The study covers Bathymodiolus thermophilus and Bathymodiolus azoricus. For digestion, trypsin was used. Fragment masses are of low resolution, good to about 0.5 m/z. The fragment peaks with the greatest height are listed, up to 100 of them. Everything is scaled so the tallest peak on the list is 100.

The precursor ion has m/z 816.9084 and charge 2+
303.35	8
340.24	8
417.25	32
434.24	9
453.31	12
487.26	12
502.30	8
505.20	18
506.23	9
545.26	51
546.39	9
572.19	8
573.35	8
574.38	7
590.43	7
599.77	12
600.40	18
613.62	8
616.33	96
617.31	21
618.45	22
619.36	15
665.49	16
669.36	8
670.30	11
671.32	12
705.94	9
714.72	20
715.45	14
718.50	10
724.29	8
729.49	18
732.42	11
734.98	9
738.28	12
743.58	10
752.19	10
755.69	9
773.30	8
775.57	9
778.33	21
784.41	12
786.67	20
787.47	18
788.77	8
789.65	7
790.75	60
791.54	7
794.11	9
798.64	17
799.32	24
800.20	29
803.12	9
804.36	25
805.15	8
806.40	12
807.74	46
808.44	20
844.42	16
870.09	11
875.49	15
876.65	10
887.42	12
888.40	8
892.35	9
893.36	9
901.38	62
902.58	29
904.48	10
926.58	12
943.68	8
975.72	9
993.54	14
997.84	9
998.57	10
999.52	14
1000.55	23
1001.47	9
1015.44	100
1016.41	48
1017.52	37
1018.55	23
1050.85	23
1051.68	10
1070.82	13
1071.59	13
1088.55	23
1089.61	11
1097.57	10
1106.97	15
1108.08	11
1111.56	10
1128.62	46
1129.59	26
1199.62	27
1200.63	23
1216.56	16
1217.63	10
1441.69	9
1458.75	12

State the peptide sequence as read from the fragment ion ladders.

Precursor record: m/z 816.9084 | charge 2+ | neutral mass 1631.802 Da.

Here is the y series, read from the C-terminus and starting from water plus a proton (19.018):
y2 303.35: +284.33 = a gap, perhaps F + H, or H + M(+15.99), or K/Q + R
y3 417.25: +113.90 = N
y4 545.26: +128.01 = K/Q
y5 616.33: +71.07 = A
y6 729.49: +113.16 = L/I
y7 844.42: +114.93 = D
y8 901.38: +56.96 = G
y9 1015.44: +114.06 = N
y10 1128.62: +113.18 = L/I
y11 1199.62: +71.00 = A
Subtracting the last y ion from MH+: 433.19 = a gap, left open

b ladder (N-terminus first), start = proton (1.007):
b 434.24: +433.23 = a gap, left open
b 505.20: +70.96 = A
b 618.45: +113.25 = L/I
b 732.42: +113.97 = N
b 904.48: +172.06 = a gap, perhaps A + T, or D + G
b 1088.55: +184.07 = a gap, perhaps A + L/I, or P + S
b 1216.56: +128.01 = K/Q
b 1458.75: +242.19 = a gap, perhaps E + L/I, or K/Q + N
Subtract the last b ion from the whole peptide (MH+, less water): 156.05 = R

Given the precursor mass, the b ion at 1458.75 and the y ion at 303.35 break bonds that are 128.28 apart: K/Q

Combined: [433.23]ALNGDLA(K/Q)N(K/Q)R. These steps give only the mass of each gap. L is written for L/I.

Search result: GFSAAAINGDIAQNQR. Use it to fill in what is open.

GFSAA weighs 433.196, for the gap of 433.23.
Peptide mass: 1631.802 Da (calculated).

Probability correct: 99%
Peak annotations:
- 1015.44: y9
- 616.33: y5
- 901.38: y8
- 545.26: y4
- 1016.41: y9 isotope
- 807.74: prec-H2O^2+
- 1128.62: y10
- 417.25: y3
- 1199.62: y11
- 1129.59: y10 isotope
- 1200.63: y11 isotope
- 1088.55: b12
- 618.45: b7
- 617.31: y5 isotope
- 505.20: b6
- 600.40: b7-H2O or y11^2+
- 729.49: y6
- 1216.56: b13
- 844.42: y7
- 999.52: b11-H2O
- 671.32: y13^2+
- 1458.75: b15
- 887.42: b10-NH3
- 487.26: b6-H2O
- 732.42: b8
- 1089.61: b12 isotope
- 1217.63: b13 isotope
- 904.48: b10
- 1111.56: y10-NH3
- 1441.69: b15-NH3
- 546.39: y4 isotope
- 434.24: b5
- 888.40: b10-NH3 isotope
- 303.35: y2
- 590.43: a7